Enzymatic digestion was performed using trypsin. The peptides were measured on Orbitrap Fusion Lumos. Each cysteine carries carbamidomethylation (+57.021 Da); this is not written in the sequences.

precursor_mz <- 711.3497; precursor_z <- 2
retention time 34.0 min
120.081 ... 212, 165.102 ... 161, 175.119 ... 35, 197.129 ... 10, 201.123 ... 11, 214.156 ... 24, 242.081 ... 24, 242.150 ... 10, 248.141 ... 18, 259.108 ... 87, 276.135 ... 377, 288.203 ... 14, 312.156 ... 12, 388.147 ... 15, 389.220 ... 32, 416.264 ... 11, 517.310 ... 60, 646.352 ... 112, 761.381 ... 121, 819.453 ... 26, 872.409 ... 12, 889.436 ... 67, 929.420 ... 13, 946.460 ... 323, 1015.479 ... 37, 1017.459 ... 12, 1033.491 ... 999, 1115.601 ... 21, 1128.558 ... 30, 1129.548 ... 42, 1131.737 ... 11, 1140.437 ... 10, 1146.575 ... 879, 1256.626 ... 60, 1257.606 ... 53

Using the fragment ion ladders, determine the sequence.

The precursor, m/z 711.3497 with charge state 2+, has neutral mass 1420.685 Da.

The y series is read from the C-terminus and starts from water plus a proton (19.018):
y1 175.119: +156.101 = R
y2 288.203: +113.084 = L/I
y3 416.264: +128.061 = Q
y4 517.310: +101.046 = T
y5 646.352: +129.042 = E
y6 761.381: +115.029 = D
y7 889.436: +128.055 = Q
y8 946.460: +57.024 = G
y9 1033.491: +87.031 = S
y10 1146.575: +113.084 = L/I
Subtracting the last y ion from MH+: 275.12 = tentatively F + Q, or K + M(+15.99), order unknown

Series: b; read from: N-terminus; start: a proton (1.007):
b2 276.135: +275.128 = tentatively F + Q, or K + M(+15.99), order unknown
b3 389.220: +113.085 = L/I

That gives [275.128]LSGQDETQLR; these steps do not settle the rest. Any L could be I.

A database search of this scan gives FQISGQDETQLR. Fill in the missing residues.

- FQ: calculated 275.127, observed 275.128
Its calculated mass is 1420.695 Da, and the precursor gives 1420.685.

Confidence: 0.90
Assignments:
175.119: y1 +R
288.203: y2 +L
416.264: y3 +Q
517.310: y4 +T
646.352: y5 +E
761.381: y6 +D
889.436: y7 +Q
946.460: y8 +G
1033.491: y9 +S
1146.575: y10 +I
276.135: b2 +FQ
389.220: b3 +I
872.409: y7-NH3
1015.479: y9-H2O
1128.558: y10-H2O
1129.548: y10-NH3
1256.626: y11-H2O
1257.606: y11-NH3
259.108: b2-NH3
248.141: a2
201.123: internal IS
214.156: internal QI-CO
242.150: internal QI
388.147: internal SGQD
120.081: imm F